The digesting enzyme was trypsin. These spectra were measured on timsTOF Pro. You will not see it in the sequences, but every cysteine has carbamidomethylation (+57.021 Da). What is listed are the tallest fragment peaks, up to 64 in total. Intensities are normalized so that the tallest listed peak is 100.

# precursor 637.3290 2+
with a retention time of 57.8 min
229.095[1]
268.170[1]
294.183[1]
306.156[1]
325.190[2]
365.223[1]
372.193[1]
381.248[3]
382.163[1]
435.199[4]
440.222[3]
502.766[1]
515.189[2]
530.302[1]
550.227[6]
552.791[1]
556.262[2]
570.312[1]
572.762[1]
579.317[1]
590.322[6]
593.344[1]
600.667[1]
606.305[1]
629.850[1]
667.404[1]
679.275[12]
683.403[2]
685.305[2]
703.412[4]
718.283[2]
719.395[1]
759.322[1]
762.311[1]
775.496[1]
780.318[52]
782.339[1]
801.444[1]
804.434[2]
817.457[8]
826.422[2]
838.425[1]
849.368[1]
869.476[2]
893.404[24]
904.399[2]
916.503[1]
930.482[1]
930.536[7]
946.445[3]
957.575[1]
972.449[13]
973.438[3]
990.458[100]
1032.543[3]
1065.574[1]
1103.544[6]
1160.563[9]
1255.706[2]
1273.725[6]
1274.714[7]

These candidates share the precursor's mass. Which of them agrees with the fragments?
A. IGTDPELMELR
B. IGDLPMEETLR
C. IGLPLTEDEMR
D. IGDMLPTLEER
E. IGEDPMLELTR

IGLPLTEDEMR, candidate C.

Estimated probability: 0.99
Fragment annotation:
mz,ion
306.156,y2
381.248,b4
435.199,y3
550.227,y4
556.262,internal-PLTED
679.275,y5
685.305,internal-PLTEDE
762.311,y6-H2O
780.318,y6
893.404,y7
972.449,y8-H2O
973.438,y8-NH3
990.458,y8
1103.544,y9
1160.563,y10